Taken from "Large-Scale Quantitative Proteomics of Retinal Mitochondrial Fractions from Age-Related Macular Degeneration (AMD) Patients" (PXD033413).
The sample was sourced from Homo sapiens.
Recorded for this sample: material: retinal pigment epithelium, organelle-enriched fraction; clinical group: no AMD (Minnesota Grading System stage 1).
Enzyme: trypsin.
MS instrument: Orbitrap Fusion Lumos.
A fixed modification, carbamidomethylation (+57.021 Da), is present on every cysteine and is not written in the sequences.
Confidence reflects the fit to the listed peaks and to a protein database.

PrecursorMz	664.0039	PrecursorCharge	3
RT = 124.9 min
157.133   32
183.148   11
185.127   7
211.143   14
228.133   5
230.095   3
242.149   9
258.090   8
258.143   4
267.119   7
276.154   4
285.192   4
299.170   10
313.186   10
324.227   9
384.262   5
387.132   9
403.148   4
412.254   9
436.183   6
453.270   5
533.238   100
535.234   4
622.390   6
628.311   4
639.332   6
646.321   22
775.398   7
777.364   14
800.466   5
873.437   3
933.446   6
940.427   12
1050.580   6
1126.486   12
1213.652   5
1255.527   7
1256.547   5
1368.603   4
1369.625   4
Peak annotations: y2+ = 276.154, y3+ = 436.183, y4+ = 533.238, y4++ = 267.119, y5+ = 646.321, y6+ = 777.364, y7+ = 940.427, y8++ = 535.234, y9+ = 1126.486, y10+ = 1255.527, y11+ = 1368.603, b2+ = 185.127, b3+ = 242.149, b4+ = 313.186, b5+ = 412.254, b7+ = 622.390, b11+ = 1050.580, b12+ = 1213.652, y2-H2O+ = 258.143, y5-H2O+ = 628.311, a2+ = 157.133, a4+ = 285.192, a5+ = 384.262, internal PL-CO = 183.148, internal PL = 211.143, internal GAV = 228.133, internal PC-CO = 230.095, internal PC = 258.090, internal PLI = 324.227, internal PCE = 387.132, internal PLIQ[+0.9840] = 453.270, internal PLIQ[+0.9840]GE = 639.332
Assignment: AIGAVPLIQ[+0.9840]GEYMIPCEK, 99%
Elemental formula: C89H144N20O27S2; Mass error: -2.6 ppm; Matched intensity: 89%; Backbone bonds with an ion: 14 of 17; Taxon: Homo sapiens; Neutral mass: 1988.990 Da